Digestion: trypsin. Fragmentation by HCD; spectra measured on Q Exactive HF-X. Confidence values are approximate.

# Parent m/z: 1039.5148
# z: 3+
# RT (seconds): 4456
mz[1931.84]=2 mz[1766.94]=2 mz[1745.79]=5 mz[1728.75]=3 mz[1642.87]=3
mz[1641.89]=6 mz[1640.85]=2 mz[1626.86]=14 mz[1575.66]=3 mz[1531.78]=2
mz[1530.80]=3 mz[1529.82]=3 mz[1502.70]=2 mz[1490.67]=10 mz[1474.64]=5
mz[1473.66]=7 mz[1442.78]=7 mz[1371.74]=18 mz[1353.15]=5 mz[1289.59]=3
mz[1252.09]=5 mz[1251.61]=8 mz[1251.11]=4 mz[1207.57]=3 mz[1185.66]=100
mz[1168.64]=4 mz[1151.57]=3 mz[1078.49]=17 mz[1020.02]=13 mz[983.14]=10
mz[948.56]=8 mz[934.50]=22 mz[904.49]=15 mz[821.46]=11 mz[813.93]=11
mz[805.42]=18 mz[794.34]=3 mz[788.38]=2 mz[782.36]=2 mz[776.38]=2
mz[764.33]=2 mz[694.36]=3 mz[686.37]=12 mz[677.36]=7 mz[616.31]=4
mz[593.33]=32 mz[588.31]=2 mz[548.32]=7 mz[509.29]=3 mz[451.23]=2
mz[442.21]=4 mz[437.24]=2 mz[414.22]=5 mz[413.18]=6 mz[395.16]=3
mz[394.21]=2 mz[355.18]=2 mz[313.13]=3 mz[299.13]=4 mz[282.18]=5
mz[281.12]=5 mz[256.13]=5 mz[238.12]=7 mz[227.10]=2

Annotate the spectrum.
548.32 = y5, 677.36 = y6 +E, 805.42 = y7 +Q, 904.49 = y8 +V, 509.29 = y9²⁺ +L, 1185.66 = y11 +PA, 593.33 = y11²⁺, 1371.74 = y12 +W, 686.37 = y12²⁺, 1442.78 = y13 +A, 1529.82 = y14 +S, 1626.86 = y15 +P, 813.93 = y15²⁺, 1020.02 = y19²⁺, 1251.11 = y23²⁺, 1353.15 = y25²⁺ +GF, 616.31 = b7, 1078.49 = b11, 1289.59 = b13 +PN, 1490.67 = b15 +SN, 1745.79 = b18 +PSA, 1168.64 = y11-NH3, 394.21 = b5-H2O, 451.23 = b6-H2O, 1728.75 = b18-NH3, 588.31 = a7, 238.12 = int PSA-H2O, 256.13 = int PSA, 281.12 = int PNS-H2O, 282.18 = int PAL, 299.13 = int PNS, 355.18 = int AWP, 413.18 = int NPNS, 442.21 = int PSAW, 1251.61 = y23²⁺ iso1

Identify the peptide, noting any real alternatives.
IGPGSGFSNFNPNSNPSAWPALVQEGTSRK, near certain

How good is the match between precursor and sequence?
That is an error of +3.7 ppm, since the calculated m/z is 1039.5110.